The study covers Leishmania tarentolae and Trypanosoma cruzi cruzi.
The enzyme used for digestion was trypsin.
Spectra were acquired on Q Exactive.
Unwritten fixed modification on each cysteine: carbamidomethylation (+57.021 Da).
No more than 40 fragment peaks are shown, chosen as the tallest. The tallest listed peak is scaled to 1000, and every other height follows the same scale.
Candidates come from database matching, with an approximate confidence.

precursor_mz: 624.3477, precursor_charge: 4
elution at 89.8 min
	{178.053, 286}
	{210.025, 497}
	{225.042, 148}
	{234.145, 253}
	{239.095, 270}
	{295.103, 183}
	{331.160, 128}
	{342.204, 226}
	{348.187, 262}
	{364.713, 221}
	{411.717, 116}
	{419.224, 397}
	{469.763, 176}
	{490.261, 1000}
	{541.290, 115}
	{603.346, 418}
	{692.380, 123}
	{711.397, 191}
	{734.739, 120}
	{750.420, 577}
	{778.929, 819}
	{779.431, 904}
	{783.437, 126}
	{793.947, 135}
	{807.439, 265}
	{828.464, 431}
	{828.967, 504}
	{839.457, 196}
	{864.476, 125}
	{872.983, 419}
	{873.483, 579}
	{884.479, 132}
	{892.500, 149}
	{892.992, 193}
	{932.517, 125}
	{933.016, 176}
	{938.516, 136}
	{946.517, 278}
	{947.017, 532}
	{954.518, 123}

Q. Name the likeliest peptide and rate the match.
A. FKQHGIQVGPVRAPATGFIAANSK 99%

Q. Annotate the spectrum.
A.
490.26,y5+
779.43,y16++ 13C
778.93,y16++
873.48,b17++ 13C
750.42,y7+
947.02,b18++ 13C
828.97,y17++ 13C
828.46,y17++
872.98,b17++
603.35,y6+
419.22,y4+
946.52,b18++
807.44,y8+
348.19,y3+
234.15,y2+
839.46,b7+
711.40,b6+
469.76,b8++
892.50,y18++
938.52,b8+
793.95,b15++
331.16,y3-NH3+
864.48,b17-NH3++
411.72,b7-NH3++
541.29,b4+

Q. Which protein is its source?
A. Uncharacterized protein (ECC02_003325, A0A7J6YAK2, Trypanosoma cruzi), residues 1549 to 1572 (other genes whose proteins hold it: 3).

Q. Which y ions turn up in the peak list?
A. y2, y3, y4, y5, y6, y7, y8, y16, y17 and y18.

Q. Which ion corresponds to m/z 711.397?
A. m/z 711.397 is labelled b6+, which refers to the first 6 residues (FKQHGI), charge 1+.

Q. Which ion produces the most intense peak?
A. At m/z 490.261: y5+, corresponding to the last 5 residues (AANSK), charge 1+.